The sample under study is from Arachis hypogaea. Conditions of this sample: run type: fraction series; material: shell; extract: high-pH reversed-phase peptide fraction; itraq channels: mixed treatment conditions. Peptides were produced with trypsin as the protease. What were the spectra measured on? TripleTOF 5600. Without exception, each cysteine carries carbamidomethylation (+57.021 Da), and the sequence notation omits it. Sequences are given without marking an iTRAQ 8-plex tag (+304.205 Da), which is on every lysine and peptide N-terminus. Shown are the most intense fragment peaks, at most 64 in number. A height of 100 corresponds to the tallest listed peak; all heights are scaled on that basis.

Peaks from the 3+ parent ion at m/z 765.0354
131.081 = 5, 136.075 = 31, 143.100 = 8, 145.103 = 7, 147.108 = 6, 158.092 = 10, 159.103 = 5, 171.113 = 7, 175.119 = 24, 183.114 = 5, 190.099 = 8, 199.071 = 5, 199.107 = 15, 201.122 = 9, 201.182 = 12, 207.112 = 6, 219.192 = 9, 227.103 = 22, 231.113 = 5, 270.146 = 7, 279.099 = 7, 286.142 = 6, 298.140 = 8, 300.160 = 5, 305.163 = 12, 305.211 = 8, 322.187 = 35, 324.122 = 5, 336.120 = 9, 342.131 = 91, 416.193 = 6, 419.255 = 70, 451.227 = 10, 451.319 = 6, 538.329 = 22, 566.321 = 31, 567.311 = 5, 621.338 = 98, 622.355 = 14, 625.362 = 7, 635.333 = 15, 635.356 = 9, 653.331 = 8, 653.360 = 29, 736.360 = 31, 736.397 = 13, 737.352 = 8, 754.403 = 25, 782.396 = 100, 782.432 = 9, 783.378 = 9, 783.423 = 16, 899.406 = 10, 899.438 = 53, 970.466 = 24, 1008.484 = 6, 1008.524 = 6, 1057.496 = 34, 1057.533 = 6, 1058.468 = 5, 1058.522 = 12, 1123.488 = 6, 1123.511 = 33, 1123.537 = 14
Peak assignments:
175.119	y1
322.187	y2
451.227	y3
621.338	y5
736.360	y6
899.438	y7
970.466	y8
1057.496	y9
419.255	b1
566.321	b2
653.360	b3
782.396	b4
1008.484	b6
1123.511	b7
158.092	y1-17
305.163	y2-17
635.356	b3-18
538.329	a2
625.362	a3
754.403	a4
171.113	internal-GL
183.114	internal-LS-18
199.107	internal-EP-28
201.122	internal-LS
227.103	internal-EP
279.099	internal-YD
286.142	internal-DGL
336.120	internal-YDG
342.131	internal-PED
136.075	imm(Y)
305.211	whole tag
Call: NFSEPEDLSAYDGLEFR (0.99)
PTMs: only the fixed ones | Chemical formula: C95[13C]7H149N24[15N]O35 | Monoisotopic mass: 2292.0853 Da | Cleavages seen: 14 of 16 | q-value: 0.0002 | Protein match: NADH:ubiquinone oxidoreductase intermediate-associated protein 30 domain-containing protein (Ahy_B10g106561, A0A444XBU1) | Location: 325-341